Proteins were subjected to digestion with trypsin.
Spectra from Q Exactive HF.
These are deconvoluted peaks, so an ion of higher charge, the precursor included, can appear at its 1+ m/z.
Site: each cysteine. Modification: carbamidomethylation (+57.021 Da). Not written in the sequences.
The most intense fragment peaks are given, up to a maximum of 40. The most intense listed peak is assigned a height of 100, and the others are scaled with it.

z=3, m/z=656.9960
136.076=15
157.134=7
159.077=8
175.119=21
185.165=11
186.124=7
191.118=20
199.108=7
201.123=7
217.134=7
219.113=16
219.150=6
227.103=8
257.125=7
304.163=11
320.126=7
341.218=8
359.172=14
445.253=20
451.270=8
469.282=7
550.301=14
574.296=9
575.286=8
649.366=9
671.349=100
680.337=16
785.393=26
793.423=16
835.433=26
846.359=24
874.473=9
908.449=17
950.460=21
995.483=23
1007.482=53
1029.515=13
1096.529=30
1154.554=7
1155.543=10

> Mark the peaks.
y6+ = 671.349, y7+ = 785.393, y1+ = 175.119, y4+ = 445.253, internal PFN = 359.172, y9+ = 1029.515, a2+ = 185.165, y5+ = 574.296, b3+ = 341.218, b4-H2O+ = 451.270, b4+ = 469.282

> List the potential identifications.
1) VIQQLNEDPFNPEAQAR | 99%

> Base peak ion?
m/z 671.349, ion y6+, the last 6 residues (PEAQAR), charge 1+.

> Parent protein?
DNA damage-inducible protein 1 (SMACR_01698, A0A8S8ZYK0), residues 159 to 175.